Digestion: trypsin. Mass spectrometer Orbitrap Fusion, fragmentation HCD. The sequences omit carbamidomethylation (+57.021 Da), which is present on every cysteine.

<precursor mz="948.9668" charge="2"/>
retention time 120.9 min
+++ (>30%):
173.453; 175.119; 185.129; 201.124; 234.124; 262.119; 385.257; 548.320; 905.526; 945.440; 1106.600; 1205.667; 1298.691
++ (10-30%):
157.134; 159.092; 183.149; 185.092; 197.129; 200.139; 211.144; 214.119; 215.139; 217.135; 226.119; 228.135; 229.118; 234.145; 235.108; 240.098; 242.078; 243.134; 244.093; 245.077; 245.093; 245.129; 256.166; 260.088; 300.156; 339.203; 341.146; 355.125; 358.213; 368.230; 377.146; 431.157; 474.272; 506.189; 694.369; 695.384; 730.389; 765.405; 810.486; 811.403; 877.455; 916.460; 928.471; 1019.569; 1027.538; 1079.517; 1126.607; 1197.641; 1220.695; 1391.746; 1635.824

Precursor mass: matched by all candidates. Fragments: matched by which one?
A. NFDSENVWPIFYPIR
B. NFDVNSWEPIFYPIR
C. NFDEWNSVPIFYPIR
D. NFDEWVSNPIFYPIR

Select D (NFDEWVSNPIFYPIR). Matched fragment ions of the b and y series: 8 for A, 8 for B, 11 for C and 13 for D.

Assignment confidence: 99%
What each peak is: 1106.600: y9 | 905.526: y7 | 1205.667: y10 | 385.257: y3 | 262.119: b2 | 175.119: y1 | 234.124: a2 | 548.320: y4 | 1391.746: y11 | 159.092: immonium W | 358.213: internal PIF | 1019.569: y8 | 506.189: b4 | 695.384: y5 | 377.146: b3 | 368.230: y3-17 | 431.157: internal DEW | 245.093: b2-17 | 1635.824: y13